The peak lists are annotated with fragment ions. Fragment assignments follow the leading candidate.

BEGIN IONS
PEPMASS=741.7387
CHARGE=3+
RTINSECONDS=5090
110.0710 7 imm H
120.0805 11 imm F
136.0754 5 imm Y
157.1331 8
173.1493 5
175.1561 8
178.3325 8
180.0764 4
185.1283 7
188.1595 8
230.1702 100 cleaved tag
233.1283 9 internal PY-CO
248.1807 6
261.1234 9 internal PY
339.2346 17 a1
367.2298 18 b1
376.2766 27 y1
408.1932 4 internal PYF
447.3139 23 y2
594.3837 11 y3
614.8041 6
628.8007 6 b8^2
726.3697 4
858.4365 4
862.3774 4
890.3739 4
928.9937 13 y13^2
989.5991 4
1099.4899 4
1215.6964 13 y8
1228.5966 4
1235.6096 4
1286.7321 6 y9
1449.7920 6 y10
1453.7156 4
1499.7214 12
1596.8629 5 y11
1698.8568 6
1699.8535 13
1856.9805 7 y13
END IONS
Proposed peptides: {"(+229.16)-HPYFYAPELLFFAK(+229.16), carrying a sodium ion in place of a proton (+21.982 Da) at an undetermined site": "90%"}
Organism: Homo sapiens

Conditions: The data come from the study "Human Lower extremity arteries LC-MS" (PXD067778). The sample originates from Homo sapiens. Protein digestion was performed with trypsin. Instrument used: TripleTOF 5600. Fragmentation used: HCD.